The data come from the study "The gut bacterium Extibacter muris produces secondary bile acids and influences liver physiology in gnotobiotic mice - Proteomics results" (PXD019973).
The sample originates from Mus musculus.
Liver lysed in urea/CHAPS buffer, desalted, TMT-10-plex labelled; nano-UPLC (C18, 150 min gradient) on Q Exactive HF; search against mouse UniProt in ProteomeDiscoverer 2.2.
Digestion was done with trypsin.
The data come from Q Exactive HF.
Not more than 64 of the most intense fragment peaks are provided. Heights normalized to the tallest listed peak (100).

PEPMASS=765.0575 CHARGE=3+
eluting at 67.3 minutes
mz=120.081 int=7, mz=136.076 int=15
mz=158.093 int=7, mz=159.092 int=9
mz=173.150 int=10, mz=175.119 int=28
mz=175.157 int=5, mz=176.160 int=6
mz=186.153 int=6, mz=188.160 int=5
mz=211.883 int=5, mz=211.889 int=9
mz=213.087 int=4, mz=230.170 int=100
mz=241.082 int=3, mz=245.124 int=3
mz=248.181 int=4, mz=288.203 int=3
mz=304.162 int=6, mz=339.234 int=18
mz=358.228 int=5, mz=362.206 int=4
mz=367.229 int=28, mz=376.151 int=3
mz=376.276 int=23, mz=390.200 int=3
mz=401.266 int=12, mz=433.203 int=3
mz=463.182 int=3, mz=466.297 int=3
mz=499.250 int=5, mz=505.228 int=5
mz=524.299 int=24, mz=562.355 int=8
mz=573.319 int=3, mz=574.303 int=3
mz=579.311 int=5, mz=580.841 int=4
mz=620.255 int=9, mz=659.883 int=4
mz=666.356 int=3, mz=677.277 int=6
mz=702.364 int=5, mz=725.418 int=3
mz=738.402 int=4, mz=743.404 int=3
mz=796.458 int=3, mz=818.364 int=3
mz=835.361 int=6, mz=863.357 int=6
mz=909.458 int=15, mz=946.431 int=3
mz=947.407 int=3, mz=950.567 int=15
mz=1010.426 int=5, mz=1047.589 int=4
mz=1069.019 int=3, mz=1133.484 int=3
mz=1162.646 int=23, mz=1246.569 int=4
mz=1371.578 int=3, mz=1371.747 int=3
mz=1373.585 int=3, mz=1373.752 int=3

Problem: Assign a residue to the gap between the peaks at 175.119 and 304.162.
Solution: The gap equals 129.043 and corresponds to glutamate (E), which has a residue mass of 129.043.

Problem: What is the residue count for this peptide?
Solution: Peptide length = 14 residues.

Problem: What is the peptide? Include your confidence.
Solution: [TMT6plex]-VK[TMT6plex]DMDLWEQQEEER
Certainty: almost certain, 99%
Could also be: none close

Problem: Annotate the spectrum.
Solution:
* 158.093 = y1-NH3
* 159.092 = imm. W
* 175.119 = y1
* 230.170 = intact tag
* 304.162 = y2
* 401.266 = b3^2
* 433.203 = y3
* 524.299 = b5^2
* 580.841 = b6^2
* 738.402 = b8^2
* 818.364 = y6
* 947.407 = y7
* 1047.589 = b5
* 1133.484 = y8
* 1246.569 = y9

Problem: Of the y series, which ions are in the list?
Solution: y1, y2, y3, y6, y7, y8 and y9.

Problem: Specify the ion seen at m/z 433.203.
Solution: The ion y3 accounts for m/z 433.203: the last 3 residues (EER), charge 1+.

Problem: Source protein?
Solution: Eukaryotic translation initiation factor 3 subunit A (Eif3a, P23116), residues 719 to 732.